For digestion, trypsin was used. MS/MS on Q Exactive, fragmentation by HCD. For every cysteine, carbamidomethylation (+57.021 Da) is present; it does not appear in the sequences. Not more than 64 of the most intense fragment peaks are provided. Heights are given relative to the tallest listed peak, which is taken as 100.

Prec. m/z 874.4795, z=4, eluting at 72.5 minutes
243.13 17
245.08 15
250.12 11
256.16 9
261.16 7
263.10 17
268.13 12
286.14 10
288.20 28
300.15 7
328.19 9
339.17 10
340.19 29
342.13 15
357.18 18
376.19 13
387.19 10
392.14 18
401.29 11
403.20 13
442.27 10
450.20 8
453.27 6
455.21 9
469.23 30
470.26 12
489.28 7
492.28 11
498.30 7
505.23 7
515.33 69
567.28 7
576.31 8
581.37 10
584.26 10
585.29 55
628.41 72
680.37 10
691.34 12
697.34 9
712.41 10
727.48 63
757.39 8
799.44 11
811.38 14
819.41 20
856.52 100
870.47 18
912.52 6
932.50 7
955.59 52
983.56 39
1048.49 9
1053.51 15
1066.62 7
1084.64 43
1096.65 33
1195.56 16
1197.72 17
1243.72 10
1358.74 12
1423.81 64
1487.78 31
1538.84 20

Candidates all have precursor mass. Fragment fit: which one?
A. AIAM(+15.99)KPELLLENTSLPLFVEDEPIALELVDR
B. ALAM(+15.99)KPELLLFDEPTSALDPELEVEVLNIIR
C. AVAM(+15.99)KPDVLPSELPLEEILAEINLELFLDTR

Best fit: B
The b and y ion matches total 7 for A, 22 for B and 0 for C.

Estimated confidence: 99%
Matched peaks: 243.13 = int(EL); 245.08 = int(DE); 256.16 = b(3); 261.16 = int(LF); 263.10 = int(FD); 268.13 = int(PTS-H2O); 286.14 = int(PTS); 288.20 = y(2); 300.15 = int(ALD); 328.19 = int(VEV); 340.19 = int(PEL); 342.13 = int(DEP); 357.18 = int(PTSA); 376.19 = int(LFD); 387.19 = int(SALD); 392.14 = int(FDE); 401.29 = y(3); 403.20 = b(4); 453.27 = int(PELL); 455.21 = int(LDPE); 469.23 = int(PELE); 470.26 = int(PTSAL); 492.28 = b(9)++; 498.30 = y(4)-NH3; 505.23 = int(LFDE); 515.33 = y(4); 585.29 = int(PTSALD); 628.41 = y(5); 697.34 = int(PELEVE); 712.41 = y(12)++; 727.48 = y(6); 757.39 = b(7); 856.52 = y(7); 870.47 = b(8); 955.59 = y(8); 983.56 = b(9); 1066.62 = y(9)-H2O; 1084.64 = y(9); 1096.65 = b(10); 1197.72 = y(10); 1243.72 = b(11); 1358.74 = b(12); 1423.81 = y(12); 1487.78 = b(13); 1538.84 = y(13)